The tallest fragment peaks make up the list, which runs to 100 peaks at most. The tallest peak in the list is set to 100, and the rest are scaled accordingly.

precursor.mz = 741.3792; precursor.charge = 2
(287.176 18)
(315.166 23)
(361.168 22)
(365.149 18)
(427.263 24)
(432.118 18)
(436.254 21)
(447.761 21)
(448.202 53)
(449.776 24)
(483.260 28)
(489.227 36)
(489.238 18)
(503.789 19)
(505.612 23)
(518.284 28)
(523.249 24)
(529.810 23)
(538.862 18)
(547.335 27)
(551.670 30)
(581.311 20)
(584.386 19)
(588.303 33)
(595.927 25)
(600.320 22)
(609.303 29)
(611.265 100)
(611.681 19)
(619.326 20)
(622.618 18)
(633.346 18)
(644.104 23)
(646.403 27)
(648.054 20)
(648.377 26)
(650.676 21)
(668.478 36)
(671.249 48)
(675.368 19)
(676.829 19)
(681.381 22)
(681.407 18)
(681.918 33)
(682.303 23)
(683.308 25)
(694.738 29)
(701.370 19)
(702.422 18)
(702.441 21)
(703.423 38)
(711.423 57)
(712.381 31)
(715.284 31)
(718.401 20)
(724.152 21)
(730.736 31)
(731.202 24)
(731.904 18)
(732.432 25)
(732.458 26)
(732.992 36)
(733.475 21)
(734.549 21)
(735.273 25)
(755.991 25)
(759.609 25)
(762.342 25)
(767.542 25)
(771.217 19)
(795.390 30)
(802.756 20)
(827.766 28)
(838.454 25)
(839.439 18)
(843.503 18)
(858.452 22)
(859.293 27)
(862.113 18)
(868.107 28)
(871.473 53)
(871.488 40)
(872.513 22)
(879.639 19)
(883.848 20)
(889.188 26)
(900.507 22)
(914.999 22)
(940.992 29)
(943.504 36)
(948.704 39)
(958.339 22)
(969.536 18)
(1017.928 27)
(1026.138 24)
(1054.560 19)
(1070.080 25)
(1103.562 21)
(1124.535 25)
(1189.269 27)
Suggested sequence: [+42.0106]-SSKGSVVLAYSGGLD
Chance of being right: 99%
Modified residues: acetylation on the N-terminus
Chemical formula: C64H104N16O24
Theoretical neutral mass: 1480.7409 Da
Matched intensity: 16%
Bonds covered: 8 of 14
From protein: Argininosuccinate synthase (Ass1, P16460)
Location: 2-16
Species: Mus musculus
Measured neutral mass: 1480.744 Da
Order not shown by the fragments: S1-S2, K3-S5, G12-D15
Peak identities:
y_4+	361.168
y_5+ +S	448.202
y_6+ +Y	611.265
y_7+ +A	682.303
y_8+ +L	795.390
y_13++	633.346
b_5+	489.227
b_6+ +V	588.303
b_9+ +VLA	871.488
b_9++	436.254
b_11-H2O+	1103.562
b_13-H2O++	609.303

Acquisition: Sample from Mus musculus. Experimental condition: material: liver; extract: endogenous peptide extract. No digest: the peptides were measured without adding a protease. Mass spectrometer: timsTOF HT.